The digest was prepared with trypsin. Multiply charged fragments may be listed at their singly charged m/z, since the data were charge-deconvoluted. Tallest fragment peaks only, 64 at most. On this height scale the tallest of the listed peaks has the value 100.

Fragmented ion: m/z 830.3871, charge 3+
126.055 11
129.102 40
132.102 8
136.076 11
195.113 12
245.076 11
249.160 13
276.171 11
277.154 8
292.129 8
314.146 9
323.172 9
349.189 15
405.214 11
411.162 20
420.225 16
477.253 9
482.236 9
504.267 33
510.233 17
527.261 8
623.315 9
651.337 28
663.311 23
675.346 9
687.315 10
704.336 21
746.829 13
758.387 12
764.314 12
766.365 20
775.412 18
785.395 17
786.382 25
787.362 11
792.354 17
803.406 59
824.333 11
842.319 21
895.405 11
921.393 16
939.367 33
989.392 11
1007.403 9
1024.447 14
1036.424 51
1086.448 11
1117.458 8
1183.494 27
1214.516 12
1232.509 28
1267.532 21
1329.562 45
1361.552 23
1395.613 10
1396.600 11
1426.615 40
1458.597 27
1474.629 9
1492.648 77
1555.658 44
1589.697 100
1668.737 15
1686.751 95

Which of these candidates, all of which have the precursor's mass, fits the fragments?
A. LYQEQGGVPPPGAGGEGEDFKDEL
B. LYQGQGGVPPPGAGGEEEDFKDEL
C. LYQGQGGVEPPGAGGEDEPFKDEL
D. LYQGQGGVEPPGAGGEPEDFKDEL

B
Matched fragment ions of the b and y series: 7 for A, 15 for B, 8 for C and 10 for D.

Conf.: 99%
Ion assignments: 132.102 y1, 504.267 y4, 651.337 y5, 766.365 y6, 895.405 y7, 1024.447 y8, 1267.532 y11, 1492.648 y14, 746.829 y14^2, 1589.697 y15, 1686.751 y16, 277.154 b2, 405.214 b3, 704.336 b7, 803.406 b8, 1474.629 y14-18, 1668.737 y16-18, 687.315 b7-17, 785.395 b8-18, 786.382 b8-17, 249.160 a2, 775.412 a8, 195.113 internal PP, 245.076 internal ED, 276.171 internal FK, 292.129 internal YQ, 314.146 internal QGQ, 323.172 internal PPGA, 349.189 internal PPPG, 420.225 internal PPPGA, 136.076 imm. Y